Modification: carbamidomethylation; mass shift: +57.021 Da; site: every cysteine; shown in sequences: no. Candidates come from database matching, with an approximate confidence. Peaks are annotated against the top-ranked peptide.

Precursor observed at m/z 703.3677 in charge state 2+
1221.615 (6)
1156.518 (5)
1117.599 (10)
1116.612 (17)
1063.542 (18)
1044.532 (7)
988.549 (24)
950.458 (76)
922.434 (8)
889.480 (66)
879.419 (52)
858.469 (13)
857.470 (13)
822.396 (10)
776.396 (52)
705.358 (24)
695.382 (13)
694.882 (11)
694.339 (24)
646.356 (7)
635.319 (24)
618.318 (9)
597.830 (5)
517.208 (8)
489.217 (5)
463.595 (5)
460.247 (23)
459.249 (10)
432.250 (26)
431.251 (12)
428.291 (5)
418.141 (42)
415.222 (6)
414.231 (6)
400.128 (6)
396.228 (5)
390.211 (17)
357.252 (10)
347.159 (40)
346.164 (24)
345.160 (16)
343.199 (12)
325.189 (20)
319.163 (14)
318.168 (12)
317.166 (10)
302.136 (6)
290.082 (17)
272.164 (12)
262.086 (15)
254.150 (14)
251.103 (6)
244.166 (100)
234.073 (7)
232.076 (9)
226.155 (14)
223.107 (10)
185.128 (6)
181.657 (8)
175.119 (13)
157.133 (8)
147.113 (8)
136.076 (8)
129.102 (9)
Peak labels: {"175.119": "y1 +R", "694.339": "y5", "822.396": "y7 +GA", "879.419": "y8 +G", "950.458": "y9 +A", "1063.542": "y10 +I", "1221.615": "y12 +SA", "185.128": "b2 +LA", "272.164": "b3 +S", "343.199": "b4 +A", "254.150": "b3-18", "325.189": "b4-18", "157.133": "a2", "244.166": "a3", "136.076": "imm Y"}
Proposed sequence: LASAIAGGAPMYQR
Est. probability: 0.99
Also possible: none close
PTMs: none
Calculated monoisotopic mass: 1404.7184 Da
Intensity explained: 35%
Order taken from the database: L1-A2, G8-A9, P10-Q13

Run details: Sample from Mycobacterium tuberculosis H37Rv. enzyme=trypsin. Spectra were acquired on Orbitrap Eclipse.